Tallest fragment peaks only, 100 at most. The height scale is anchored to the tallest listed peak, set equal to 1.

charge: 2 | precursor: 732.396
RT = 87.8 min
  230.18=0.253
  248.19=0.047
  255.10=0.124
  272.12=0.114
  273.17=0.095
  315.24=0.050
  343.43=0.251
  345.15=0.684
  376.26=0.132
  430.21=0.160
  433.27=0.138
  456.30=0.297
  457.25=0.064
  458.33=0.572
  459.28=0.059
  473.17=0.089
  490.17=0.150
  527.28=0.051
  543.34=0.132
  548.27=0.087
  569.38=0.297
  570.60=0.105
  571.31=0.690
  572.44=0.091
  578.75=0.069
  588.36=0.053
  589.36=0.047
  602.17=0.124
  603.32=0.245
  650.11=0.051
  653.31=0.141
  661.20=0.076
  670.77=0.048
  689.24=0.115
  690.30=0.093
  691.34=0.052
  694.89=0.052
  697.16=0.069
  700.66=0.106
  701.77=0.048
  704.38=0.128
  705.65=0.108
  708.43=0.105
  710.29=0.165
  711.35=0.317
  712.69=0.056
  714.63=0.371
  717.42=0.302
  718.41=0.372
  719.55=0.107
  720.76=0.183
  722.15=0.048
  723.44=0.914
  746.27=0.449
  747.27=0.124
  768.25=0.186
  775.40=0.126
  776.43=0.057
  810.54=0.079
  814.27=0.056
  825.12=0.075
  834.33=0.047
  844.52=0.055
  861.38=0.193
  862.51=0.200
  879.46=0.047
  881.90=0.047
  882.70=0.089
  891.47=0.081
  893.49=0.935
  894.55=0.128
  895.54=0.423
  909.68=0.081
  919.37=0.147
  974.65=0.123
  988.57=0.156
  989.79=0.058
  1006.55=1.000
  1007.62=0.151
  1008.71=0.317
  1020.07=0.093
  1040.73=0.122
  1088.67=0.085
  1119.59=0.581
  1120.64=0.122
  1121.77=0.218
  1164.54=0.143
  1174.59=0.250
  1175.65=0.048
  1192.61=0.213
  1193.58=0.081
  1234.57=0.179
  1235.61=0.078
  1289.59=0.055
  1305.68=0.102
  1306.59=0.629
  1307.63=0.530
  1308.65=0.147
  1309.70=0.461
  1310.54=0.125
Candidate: [TMT6plex]-DLLFGSGSWPR (confidence 0.99)
Molecular formula: C65[13C]4H103N16[15N]O18
Share of listed intensity explained: 49%
Protein match: Beta-hexosaminidase subunit alpha (HEXA, P06865)
Residues: 70-80
Residues whose order the peaks leave open: S8-W9
Peak assignments:
y9: 1006.55
y8: 893.49
prec-H2O^2: 723.44
b3: 571.31
b1: 345.15
y10: 1119.59
y3 or b2: 458.33
y7: 746.27
b4: 718.41
b9-H2O: 1174.59
b9: 1192.61
b6: 862.51
a2: 430.21
b8-H2O: 988.57
y9 M+1: 1007.62
b7: 919.37
a3: 543.34
y8 M+1: 894.55
b5: 775.40
y5: 602.17
y2-NH3: 255.10
y7 M+1: 747.27
y10 M+1: 1120.64
y6: 689.24
y2: 272.12
b4 M+1: 719.55
b3 M+1: 572.44
b9 M+1: 1193.58
a7: 891.47
b5 M+1: 776.43
b6-H2O: 844.52
b10: 1289.59
y4-H2O: 527.28
b9-H2O M+1: 1175.65

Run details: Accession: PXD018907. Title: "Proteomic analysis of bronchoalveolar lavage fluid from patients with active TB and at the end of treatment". Material from Homo sapiens was analysed. Conditions of this sample: material: bronchoalveolar lavage fluid supernatant; mixed groups: active TB pretreatment and end of treatment in one TMT set; extract: albumin and IgG depleted, C18 StageTip fractionated peptides; fraction: fraction 7. Peptides were generated by digestion with trypsin. Run on Orbitrap Fusion Lumos, fragmented with CID. Fragment tolerance: 0.5 m/z.